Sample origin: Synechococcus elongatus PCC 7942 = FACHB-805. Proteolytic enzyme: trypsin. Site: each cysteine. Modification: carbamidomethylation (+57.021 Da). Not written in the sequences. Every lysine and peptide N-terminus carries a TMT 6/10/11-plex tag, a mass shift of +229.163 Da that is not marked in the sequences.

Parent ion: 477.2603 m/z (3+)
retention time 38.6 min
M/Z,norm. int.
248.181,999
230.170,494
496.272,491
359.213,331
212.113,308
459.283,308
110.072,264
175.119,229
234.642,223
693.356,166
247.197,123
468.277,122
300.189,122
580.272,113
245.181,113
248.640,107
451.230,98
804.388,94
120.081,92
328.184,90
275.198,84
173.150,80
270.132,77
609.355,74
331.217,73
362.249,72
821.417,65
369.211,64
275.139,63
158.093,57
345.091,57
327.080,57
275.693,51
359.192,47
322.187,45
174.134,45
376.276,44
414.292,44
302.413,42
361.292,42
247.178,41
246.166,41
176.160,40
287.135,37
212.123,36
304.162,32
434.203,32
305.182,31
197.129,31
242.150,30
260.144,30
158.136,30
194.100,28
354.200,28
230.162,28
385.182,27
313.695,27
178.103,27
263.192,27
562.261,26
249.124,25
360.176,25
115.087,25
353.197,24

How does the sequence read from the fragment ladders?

The precursor m/z of 477.2603 at charge 3+ translates to a neutral mass of 1428.759 Da.

The y-ion series, read from the C-terminus, with a start of 19.018 (water plus a proton):
y1 175.119: +156.101 = R
y2 304.162: +129.043 = E
y3 451.230: +147.068 = F
y4 580.272: +129.042 = E
y5 693.356: +113.084 = L/I
y6 821.417: +128.061 = Q
The whole peptide (MH+) lies 608.35 above the last y ion, matching a gap that this step does not resolve

We read the b series from the N-terminus, starting from a proton (1.007):
b1 359.213: +358.206 = E with the terminal +229.16
b2 496.272: +137.059 = H
b3 609.355: +113.083 = L/I

The matched peptide reads EHLQLEFER and has a calculated mass of 1428.756 Da. The masses do not tell L from I, so that choice is not read from the ladders.

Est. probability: 99%
Labelled peaks:
ion	m/z
y1	175.119
y2	304.162
y3	451.230
y4	580.272
y5	693.356
y6	821.417
b1	359.213
b2	496.272
b2 2+	248.640
b3	609.355
b3 2+	305.182
b4 2+	369.211
y1-NH3	158.093
y2-NH3	287.135
y3-NH3	434.203
y4-H2O	562.261
y6-NH3	804.388
a1	331.217
a2	468.277
Imm-H	110.072
Imm-F	120.081
intact tag	230.170